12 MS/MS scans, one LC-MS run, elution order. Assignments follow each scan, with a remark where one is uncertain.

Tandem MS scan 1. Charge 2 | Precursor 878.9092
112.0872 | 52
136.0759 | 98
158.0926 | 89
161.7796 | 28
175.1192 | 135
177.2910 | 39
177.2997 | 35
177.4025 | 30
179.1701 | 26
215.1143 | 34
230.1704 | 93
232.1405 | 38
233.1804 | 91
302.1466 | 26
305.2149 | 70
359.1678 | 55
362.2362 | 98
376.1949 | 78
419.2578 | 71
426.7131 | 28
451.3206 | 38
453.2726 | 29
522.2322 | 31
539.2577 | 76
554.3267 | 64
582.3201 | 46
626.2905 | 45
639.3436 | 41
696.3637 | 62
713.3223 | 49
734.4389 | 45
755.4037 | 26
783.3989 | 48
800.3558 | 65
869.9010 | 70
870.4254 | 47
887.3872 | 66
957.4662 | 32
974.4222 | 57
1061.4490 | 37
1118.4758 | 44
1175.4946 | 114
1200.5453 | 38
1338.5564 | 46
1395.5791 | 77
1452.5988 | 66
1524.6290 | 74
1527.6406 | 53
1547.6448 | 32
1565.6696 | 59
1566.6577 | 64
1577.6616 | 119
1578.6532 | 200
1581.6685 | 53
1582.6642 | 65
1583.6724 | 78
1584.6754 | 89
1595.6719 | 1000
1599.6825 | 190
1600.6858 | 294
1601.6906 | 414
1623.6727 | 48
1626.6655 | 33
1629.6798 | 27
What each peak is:
175.1192	y1
232.1405	y2
376.1949	y4
539.2577	y5
626.2905	y6
713.3223	y7
800.3558	y8
887.3872	y9
974.4222	y10
1061.4490	y11
1118.4758	y12
1175.4946	y13
1338.5564	y14
1395.5791	y15
362.2362	b1
419.2578	b2
582.3201	b3
639.3436	b4
696.3637	b5
783.3989	b6
870.4254	b7
957.4662	b8
158.0926	y1-17
215.1143	y2-17
302.1466	y3-17
359.1678	y4-17
522.2322	y5-17
1200.5453	b11-18
554.3267	a3
755.4037	a6
869.9010	p-18^2+
112.0872	imm. R-17
136.0759	imm. Y
305.2149	tag ion
What it could be: {"(+304.21)-GGYGGSSSSSSYGSGR": "99%"}

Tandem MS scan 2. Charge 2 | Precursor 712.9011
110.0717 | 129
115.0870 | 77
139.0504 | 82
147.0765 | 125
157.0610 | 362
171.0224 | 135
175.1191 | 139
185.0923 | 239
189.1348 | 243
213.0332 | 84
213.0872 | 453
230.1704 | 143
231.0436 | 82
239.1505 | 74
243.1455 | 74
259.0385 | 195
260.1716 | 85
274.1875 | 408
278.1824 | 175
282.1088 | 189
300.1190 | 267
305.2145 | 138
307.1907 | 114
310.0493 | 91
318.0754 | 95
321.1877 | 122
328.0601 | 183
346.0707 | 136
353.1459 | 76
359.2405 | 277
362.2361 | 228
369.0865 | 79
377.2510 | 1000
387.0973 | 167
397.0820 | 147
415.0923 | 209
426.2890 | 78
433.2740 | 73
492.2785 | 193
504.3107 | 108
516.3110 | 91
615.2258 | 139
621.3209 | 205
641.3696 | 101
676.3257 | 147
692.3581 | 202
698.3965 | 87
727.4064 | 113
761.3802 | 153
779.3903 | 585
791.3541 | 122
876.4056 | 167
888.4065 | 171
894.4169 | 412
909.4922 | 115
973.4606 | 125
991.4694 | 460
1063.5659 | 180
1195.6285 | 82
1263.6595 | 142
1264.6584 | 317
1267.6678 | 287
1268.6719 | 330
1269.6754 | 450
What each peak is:
189.1348	y1
260.1716	y2
359.2405	y3
698.3965	y8
909.4922	y11
1063.5659	y13
362.2361	b1
516.3110	b3
727.4064	b6
243.1455	y2-17
305.2145	tag ion
What it could be: {"(+304.21)-GPGPGGPGGAGVAR(+14.02)": "40%"}

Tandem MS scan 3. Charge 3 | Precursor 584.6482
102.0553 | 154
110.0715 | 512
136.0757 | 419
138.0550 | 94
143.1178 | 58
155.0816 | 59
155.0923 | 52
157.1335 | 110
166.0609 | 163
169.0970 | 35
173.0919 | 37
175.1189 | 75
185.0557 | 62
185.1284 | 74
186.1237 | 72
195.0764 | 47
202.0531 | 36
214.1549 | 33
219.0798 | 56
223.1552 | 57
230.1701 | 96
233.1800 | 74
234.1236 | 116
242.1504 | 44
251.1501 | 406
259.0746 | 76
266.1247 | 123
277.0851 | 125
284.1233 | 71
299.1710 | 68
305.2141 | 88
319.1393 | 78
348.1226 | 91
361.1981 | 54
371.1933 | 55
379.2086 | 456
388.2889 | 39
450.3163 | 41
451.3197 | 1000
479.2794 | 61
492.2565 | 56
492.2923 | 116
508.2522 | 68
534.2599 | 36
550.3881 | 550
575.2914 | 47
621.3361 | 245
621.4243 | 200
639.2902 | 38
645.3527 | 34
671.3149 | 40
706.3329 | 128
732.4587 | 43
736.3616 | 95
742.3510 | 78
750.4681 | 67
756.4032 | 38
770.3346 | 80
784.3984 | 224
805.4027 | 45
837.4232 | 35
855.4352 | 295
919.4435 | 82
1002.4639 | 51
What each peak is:
451.3197	y1
550.3881	y2
621.4243	y3
750.4681	y4
251.1501	b2
379.2086	b3
492.2923	b4
621.3361	b5
784.3984	b6
855.4352	b7
1002.4639	b8
732.4587	y4-18
361.1981	b3-18
837.4232	b7-18
223.1552	a2
756.4032	a6
214.1549	internal QI-28
219.0798	internal AM(+15.99)
242.1504	internal QI
259.0746	internal M(+15.99)E-18
266.1247	internal HQ
277.0851	internal M(+15.99)E
348.1226	internal AM(+15.99)E
371.1933	internal QIE
508.2522	internal HQIE
102.0553	imm. E
110.0715	imm. H
136.0757	imm. Y
305.2141	tag ion
What it could be: {"IHQIEYAM(+15.99)EAVK(+304.21)": "99%"}

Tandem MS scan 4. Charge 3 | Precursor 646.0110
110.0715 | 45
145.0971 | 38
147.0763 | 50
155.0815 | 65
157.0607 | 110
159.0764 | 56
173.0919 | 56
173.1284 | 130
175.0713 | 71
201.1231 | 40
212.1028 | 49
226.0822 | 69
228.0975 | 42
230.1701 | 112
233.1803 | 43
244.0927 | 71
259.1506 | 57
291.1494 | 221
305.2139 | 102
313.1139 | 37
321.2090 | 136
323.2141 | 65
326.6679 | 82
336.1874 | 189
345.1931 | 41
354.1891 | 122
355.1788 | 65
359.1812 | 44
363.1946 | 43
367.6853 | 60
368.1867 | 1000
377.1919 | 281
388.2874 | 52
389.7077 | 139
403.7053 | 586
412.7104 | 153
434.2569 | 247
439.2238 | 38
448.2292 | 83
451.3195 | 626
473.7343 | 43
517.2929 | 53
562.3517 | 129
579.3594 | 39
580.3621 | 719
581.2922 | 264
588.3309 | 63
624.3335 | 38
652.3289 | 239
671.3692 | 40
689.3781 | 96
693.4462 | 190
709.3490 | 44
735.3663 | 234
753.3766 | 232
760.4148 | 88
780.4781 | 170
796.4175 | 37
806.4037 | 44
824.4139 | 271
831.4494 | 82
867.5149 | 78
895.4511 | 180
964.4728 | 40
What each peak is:
451.3195	y1
580.3621	y2
693.4462	y3
780.4781	y4
867.5149	y5
434.2569	b1
581.2922	b2
652.3289	b3
753.3766	b4
824.4139	b5
895.4511	b6
562.3517	y2-18
517.2929	b2-64
588.3309	b3-64
689.3781	b4-64
735.3663	b4-18
760.4148	b5-64
806.4037	b5-18
831.4494	b6-64
964.4728	b7-18
624.3335	a3
796.4175	a5
145.0971	internal AT-28
147.0763	internal SS-28
155.0815	internal AT-18
157.0607	internal SS-18
159.0764	internal AS
173.0919	internal AT
173.1284	internal SL-28
175.0713	internal SS
201.1231	internal SL
305.2139	tag ion
What it could be: {"(+304.21)-EM(+15.99)ATAASSSSLEK(+304.21)": "99%"}

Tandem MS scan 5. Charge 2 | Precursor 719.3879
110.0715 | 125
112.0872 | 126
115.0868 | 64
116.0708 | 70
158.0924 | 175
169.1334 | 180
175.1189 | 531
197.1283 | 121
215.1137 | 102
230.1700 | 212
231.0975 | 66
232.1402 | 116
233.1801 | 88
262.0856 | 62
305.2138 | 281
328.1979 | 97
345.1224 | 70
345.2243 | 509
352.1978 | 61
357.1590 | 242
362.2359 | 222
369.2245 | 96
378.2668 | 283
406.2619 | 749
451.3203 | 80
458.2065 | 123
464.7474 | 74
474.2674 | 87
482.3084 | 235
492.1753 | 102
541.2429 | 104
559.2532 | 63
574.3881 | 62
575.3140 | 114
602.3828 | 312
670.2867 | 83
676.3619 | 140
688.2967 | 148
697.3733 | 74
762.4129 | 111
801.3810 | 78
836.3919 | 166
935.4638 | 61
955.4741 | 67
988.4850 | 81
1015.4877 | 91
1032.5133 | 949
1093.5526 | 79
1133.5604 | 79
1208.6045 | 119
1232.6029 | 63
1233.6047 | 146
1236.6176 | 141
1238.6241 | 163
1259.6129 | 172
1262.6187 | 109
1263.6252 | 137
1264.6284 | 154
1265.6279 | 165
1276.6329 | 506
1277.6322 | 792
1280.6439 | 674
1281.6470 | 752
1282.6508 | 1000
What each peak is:
175.1189	y1
232.1402	y2
345.2243	y3
474.2674	y4
575.3140	y5
676.3619	y6
836.3919	y7
935.4638	y8
1032.5133	y9
406.2619	b1
602.3828	b3
762.4129	b4
1093.5526	b7
158.0924	y1-17
215.1137	y2-17
328.1979	y3-17
1015.4877	y9-17
378.2668	a1
574.3881	a3
357.1590	internal PVC(+57.02)
458.2065	internal PVC(+57.02)T
492.1753	internal C(+57.02)TTE
559.2532	internal PVC(+57.02)TT
688.2967	internal PVC(+57.02)TTE
112.0872	imm. R-17
305.2138	tag ion
What it could be: {"(+304.21)-TPVC(+57.02)TTELGR": "99%"}

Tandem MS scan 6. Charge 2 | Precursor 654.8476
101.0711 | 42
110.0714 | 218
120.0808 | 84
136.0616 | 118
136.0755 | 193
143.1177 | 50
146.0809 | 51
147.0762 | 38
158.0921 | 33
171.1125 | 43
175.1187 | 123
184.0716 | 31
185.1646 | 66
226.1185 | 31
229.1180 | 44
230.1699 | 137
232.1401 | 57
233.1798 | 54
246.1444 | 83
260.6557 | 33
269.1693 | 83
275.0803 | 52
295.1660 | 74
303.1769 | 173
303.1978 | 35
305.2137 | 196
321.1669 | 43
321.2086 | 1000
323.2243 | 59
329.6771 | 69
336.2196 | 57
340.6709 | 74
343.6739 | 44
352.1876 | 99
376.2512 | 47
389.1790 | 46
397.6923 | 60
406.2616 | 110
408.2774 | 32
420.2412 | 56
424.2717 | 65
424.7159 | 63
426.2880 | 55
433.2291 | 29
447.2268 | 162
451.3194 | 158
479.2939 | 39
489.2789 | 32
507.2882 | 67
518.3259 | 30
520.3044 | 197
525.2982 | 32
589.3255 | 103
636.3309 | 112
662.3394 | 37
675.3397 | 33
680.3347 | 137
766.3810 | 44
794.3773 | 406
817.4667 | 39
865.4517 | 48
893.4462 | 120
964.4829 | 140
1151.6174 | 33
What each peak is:
246.1444	y2
406.2616	b1
520.3044	b2
680.3347	b3
794.3773	b4
893.4462	b5
964.4829	b6
229.1180	y2-17
766.3810	a4
865.4517	a5
305.2137	tag ion
What it could be: {"(+304.21)-TNC(+57.02)NVAVIN": "99%"}

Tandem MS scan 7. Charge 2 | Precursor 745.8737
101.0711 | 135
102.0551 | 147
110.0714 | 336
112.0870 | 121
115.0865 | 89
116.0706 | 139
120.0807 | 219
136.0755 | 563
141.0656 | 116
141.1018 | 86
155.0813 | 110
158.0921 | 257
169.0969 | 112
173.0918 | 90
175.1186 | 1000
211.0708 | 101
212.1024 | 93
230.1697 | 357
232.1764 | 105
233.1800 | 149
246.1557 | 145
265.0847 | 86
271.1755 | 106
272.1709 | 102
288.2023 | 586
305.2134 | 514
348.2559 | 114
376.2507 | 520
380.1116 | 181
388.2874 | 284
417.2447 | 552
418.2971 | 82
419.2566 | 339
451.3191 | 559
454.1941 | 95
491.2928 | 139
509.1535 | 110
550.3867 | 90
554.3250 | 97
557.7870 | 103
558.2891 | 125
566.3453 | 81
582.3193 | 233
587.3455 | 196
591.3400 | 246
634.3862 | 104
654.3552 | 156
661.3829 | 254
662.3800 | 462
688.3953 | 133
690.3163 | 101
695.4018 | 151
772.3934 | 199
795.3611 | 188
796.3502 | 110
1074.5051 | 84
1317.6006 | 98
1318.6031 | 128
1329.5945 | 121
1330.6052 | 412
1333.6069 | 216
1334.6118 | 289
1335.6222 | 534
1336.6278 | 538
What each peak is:
175.1186	y1
288.2023	y2
417.2447	y3
796.3502	y6
419.2566	b1
582.3193	b2
695.4018	b3
1074.5051	b6
158.0921	y1-17
271.1755	y2-17
554.3250	a2
380.1116	internal TM(+31.99)D
509.1535	internal TM(+31.99)DE
102.0551	imm. E
112.0870	imm. R-17
136.0755	imm. Y
305.2134	tag ion
What it could be: {"(+304.21)-NYITM(+31.99)DELR": "85%"}

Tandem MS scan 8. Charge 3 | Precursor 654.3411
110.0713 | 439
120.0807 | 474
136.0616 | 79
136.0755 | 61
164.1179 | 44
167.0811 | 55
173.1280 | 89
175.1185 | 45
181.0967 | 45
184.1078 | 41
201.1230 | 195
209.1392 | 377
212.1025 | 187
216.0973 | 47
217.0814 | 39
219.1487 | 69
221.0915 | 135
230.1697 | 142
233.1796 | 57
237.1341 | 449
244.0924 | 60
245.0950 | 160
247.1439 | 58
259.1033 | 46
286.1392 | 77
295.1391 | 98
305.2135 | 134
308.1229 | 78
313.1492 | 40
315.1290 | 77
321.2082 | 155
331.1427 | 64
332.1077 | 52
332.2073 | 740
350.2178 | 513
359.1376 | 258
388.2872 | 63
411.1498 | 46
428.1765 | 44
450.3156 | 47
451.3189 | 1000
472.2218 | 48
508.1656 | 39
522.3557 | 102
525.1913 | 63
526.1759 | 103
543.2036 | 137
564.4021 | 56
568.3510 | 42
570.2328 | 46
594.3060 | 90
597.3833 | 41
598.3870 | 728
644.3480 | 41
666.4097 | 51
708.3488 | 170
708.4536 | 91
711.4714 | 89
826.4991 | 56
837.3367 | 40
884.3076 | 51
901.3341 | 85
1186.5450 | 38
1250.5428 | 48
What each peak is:
451.3189	y1
598.3870	y2
711.4714	y3
826.4991	y4
237.1341	b2
350.2178	b3
594.3060	b5
708.3488	b6
1250.5428	b11
332.2073	b3-18
644.3480	b6-64
1186.5450	b11-64
209.1392	a2
184.1078	internal NP-28
212.1025	internal NP
216.0973	internal NT
217.0814	internal TD
245.0950	internal PM(+15.99)
295.1391	internal PNT-18
313.1492	internal PNT
332.1077	internal TDD
359.1376	internal PM(+15.99)N
428.1765	internal PNTD
472.2218	internal IPM(+15.99)N
543.2036	internal PNTDD
570.2328	internal PM(+15.99)NPN
110.0713	imm. H
120.0807	imm. F
305.2135	tag ion
What it could be: {"HVIPM(+15.99)NPNTDDLFK(+304.21)": "98%"}

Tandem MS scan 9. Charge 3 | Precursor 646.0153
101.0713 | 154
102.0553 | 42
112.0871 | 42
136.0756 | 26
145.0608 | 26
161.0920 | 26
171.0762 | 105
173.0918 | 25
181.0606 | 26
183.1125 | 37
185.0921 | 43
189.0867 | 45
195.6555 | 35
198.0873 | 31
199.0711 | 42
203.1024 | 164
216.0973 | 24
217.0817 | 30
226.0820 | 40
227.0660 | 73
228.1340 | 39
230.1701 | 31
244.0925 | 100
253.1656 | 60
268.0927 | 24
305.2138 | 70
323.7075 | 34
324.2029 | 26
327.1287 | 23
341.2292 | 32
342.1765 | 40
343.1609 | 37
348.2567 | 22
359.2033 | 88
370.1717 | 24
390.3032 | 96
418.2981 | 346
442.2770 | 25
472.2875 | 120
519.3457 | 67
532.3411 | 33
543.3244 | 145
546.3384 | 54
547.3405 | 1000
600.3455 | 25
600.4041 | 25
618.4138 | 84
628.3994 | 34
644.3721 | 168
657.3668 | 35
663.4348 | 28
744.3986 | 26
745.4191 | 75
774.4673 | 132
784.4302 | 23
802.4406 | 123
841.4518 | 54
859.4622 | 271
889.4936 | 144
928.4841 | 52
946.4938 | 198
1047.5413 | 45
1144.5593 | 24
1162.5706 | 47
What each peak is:
203.1024	y2
359.2033	y3
472.2875	y4
543.3244	y5
644.3721	y6
745.4191	y7
802.4406	y8
859.4622	y9
946.4938	y10
1047.5413	y11
1162.5706	y12
418.2981	b1
547.3405	b2
774.4673	b4
889.4936	b5
185.0921	y2-18
342.1765	y3-17
228.1340	y4-17^2+
784.4302	y8-18
841.4518	y9-18
928.4841	y10-18
1144.5593	y12-18
628.3994	b3-18
390.3032	a1
519.3457	a2
618.4138	a3
145.0608	internal SG
161.0920	internal TS-28
171.0762	internal TS-18
173.0918	internal TA
189.0867	internal TS
198.0873	internal GGT-18
199.0711	internal DT-18
216.0973	internal GGT
217.0817	internal DT
244.0925	internal QD
341.2292	internal ALR
343.1609	internal VQD
442.2770	internal TALR
101.0713	imm. Q
102.0553	imm. E
112.0871	imm. R-17
305.2138	tag ion
What it could be: {"(+304.21)-IEVQDTSGGTTALRPS": "99%"}

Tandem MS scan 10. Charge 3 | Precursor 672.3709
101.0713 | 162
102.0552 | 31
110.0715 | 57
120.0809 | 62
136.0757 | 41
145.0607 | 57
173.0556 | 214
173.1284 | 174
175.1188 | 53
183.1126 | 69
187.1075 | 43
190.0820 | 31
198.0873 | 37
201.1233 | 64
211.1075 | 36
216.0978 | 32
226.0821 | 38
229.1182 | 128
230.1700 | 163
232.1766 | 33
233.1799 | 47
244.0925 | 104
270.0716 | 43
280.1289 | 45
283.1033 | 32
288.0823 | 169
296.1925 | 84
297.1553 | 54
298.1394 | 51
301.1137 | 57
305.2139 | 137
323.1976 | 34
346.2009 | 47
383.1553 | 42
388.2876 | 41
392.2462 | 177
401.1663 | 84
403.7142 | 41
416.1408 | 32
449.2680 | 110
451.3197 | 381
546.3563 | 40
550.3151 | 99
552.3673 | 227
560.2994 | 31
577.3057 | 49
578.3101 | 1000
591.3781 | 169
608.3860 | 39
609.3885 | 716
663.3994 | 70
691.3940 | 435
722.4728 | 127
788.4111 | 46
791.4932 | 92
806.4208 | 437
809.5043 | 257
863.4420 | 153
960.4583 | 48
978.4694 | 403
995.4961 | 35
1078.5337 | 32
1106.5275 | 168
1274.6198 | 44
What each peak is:
451.3197	y1
552.3673	y2
609.3885	y3
722.4728	y4
809.5043	y5
392.2462	b1
449.2680	b2
578.3101	b3
691.3940	b4
806.4208	b5
863.4420	b6
978.4694	b7
1106.5275	b8
591.3781	y3-18
296.1925	y3-18^2+
791.4932	y5-18
560.2994	b3-18
788.4111	b5-18
960.4583	b7-18
1274.6198	b10-18
550.3151	a3
663.3994	a4
1078.5337	a8
145.0607	internal N(+0.98)G-28
173.0556	internal N(+0.98)G
173.1284	internal SL-28
183.1126	internal SL-18
187.1075	internal VS
201.1233	internal SL
216.0978	internal DQ-28
229.1182	internal LN(+0.98)
244.0925	internal DQ
288.0823	internal N(+0.98)GD
301.1137	internal GDQ
401.1663	internal LN(+0.98)GD
416.1408	internal N(+0.98)GDQ
101.0713	imm. Q
102.0552	imm. E
305.2139	tag ion
What it could be: {"(+304.21)-SGELN(+0.98)GDQVSLGTK(+304.21) at M+1": "90%"}

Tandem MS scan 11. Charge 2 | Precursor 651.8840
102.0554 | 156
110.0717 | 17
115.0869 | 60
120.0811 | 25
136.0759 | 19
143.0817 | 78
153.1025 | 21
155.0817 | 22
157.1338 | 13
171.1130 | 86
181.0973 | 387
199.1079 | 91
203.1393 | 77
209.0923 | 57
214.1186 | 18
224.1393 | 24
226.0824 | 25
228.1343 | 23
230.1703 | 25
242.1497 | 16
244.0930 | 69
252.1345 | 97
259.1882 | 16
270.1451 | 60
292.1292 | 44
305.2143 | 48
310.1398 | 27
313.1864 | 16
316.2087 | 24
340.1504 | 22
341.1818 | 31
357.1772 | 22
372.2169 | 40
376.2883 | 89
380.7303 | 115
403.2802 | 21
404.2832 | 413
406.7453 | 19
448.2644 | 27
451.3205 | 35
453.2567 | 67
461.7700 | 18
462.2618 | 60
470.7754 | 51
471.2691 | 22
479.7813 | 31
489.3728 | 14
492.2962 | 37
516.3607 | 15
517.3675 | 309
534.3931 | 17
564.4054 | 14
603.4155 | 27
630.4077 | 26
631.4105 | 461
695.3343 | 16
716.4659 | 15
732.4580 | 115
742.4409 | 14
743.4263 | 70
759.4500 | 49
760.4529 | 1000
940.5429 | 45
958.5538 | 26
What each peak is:
203.1393	y2
404.2832	b1
517.3675	b2
631.4105	b3
760.4529	b4
958.5538	b6
742.4409	b4-18
743.4263	b4-17
940.5429	b6-18
376.2883	a1
489.3728	a2
603.4155	a3
732.4580	a4
115.0869	internal AA-28
143.0817	internal AA
171.1130	internal PT-28
181.0973	internal PT-18
199.1079	internal PT
214.1186	internal AAA
226.0824	internal NE-18
228.1343	internal IN
244.0930	internal NE
252.1345	internal PTA-18
270.1451	internal PTA
341.1818	internal PTAA
357.1772	internal INE
102.0554	imm. E
305.2143	tag ion
What it could be: {"(+304.21)-VINEPTAAAL": "99%"}

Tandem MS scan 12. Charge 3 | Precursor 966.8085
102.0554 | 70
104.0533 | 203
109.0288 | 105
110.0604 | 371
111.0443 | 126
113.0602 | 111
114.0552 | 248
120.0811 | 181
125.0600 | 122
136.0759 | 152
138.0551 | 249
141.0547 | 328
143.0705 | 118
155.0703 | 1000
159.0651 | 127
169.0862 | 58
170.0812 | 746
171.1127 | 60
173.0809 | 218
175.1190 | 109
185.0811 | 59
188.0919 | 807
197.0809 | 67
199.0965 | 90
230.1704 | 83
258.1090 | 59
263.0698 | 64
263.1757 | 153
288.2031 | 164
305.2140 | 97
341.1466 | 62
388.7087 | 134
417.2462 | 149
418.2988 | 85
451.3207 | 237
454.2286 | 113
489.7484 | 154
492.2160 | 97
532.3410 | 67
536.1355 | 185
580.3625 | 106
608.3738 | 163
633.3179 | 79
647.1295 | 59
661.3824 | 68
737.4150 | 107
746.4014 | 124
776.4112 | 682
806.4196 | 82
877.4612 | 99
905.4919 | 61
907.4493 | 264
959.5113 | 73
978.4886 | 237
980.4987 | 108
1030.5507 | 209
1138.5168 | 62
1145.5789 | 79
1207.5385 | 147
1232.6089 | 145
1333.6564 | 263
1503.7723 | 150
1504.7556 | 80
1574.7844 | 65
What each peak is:
175.1190	y1
288.2031	y2
417.2462	y3
633.3179	y5
746.4014	y6
959.5113	y8
1030.5507	y9
1145.5789	y10
1232.6089	y11
1333.6564	y12
1503.7723	y14
1574.7844	y15
418.2988	b1
532.3410	b2
661.3824	b3
776.4112	b4
907.4493	b5
978.4886	b6
1138.5168	b7
1207.5385	b8-18
102.0554	imm. E
104.0533	imm. M
305.2140	tag ion
What it could be: {"(+304.21)-LNEDMAC(+57.02)SVAGITSDANVLTN(+0.98)ELR": "98%"}

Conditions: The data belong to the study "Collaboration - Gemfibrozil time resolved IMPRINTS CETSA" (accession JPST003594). Source organism: Homo sapiens. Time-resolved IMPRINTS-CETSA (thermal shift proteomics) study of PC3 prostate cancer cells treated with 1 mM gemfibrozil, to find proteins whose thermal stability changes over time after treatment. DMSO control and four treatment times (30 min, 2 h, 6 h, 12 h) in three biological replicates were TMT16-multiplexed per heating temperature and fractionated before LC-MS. Sample details: strain: PC3; fraction: 5. Digestion protease: trypsin. Note that the data were acquired on Q Exactive with HCD fragmentation.